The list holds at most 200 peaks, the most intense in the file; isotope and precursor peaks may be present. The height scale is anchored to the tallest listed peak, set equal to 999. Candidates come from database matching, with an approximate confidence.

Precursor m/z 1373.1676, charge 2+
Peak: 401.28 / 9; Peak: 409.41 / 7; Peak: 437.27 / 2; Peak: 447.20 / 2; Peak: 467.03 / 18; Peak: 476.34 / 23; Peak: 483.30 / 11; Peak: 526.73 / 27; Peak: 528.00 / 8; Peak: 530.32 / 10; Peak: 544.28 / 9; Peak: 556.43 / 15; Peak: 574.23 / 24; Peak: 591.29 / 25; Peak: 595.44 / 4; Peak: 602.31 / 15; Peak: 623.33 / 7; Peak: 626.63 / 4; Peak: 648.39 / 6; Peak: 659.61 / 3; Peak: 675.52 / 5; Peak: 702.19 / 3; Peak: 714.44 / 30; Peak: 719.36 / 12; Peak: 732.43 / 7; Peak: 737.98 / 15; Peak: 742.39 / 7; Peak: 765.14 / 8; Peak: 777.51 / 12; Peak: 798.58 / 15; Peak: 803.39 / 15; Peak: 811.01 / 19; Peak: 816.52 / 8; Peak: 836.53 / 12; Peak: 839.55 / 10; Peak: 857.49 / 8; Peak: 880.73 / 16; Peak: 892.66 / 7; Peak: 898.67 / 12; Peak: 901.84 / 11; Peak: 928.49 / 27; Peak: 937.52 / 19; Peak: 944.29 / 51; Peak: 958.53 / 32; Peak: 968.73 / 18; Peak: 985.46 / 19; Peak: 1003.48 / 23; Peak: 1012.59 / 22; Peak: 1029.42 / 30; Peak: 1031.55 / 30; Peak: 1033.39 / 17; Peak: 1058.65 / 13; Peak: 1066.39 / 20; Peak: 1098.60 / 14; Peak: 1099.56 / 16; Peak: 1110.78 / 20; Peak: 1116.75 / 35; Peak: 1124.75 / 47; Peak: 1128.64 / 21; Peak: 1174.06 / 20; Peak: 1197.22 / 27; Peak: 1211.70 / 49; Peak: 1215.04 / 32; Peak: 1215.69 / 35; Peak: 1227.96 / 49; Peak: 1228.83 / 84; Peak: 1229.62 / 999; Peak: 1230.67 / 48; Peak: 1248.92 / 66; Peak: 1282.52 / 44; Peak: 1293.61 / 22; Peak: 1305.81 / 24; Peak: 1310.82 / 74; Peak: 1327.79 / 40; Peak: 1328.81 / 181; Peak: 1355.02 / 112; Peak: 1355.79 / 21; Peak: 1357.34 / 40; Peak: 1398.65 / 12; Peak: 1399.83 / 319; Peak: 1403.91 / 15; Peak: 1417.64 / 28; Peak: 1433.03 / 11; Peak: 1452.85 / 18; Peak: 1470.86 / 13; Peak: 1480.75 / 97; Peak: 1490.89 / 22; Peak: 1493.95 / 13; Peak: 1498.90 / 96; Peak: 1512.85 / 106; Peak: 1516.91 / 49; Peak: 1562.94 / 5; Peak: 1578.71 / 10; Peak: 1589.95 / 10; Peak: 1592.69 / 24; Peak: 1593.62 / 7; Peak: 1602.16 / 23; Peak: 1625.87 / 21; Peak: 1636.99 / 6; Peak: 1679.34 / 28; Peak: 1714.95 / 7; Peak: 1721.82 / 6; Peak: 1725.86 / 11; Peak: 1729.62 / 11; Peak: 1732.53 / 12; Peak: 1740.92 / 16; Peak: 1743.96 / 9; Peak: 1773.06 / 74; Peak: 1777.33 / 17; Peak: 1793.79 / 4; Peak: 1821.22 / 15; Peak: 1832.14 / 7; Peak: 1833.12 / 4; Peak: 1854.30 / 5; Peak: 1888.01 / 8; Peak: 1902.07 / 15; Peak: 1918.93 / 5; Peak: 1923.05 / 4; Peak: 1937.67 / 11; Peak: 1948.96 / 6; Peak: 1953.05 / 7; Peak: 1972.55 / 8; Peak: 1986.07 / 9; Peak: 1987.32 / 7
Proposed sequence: VSTTPDASDVFIIAVPTPNNDDQYR[+10.0083]
ID confidence: 90%
Other possibilities: none in contention
Chemical formula: C113[13C]6H183N27[15N]4O43
Precursor mass error: +1.4 ppm
Intensity explained: 52%
Observed mass: 2744.321 Da
Assigned peaks:
476.34  y3
574.23  y4-NH3
591.29  y4
1031.55  y8
1211.70  y10-H2O
1215.69  b12-H2O
1229.62  y10
1230.67  y10 13C
1310.82  y11-H2O
1328.81  y11 or b13-H2O
1399.83  y12
1498.90  b15-H2O
1512.85  y13
1516.91  b15
1625.87  y14
1773.06  y15

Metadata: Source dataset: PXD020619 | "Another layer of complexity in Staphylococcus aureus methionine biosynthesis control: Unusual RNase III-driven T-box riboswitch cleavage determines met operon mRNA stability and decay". Organism: Staphylococcus aureus subsp. aureus str. Newman. Sample details: strain: Newman; material: cells; medium: chemically defined medium without methionine; treatment: methionine addition after methionine deprivation; dose: 10 mM methionine. The enzyme used for digestion was trypsin. Low-resolution MS/MS; allow 0.5 m/z on fragment masses.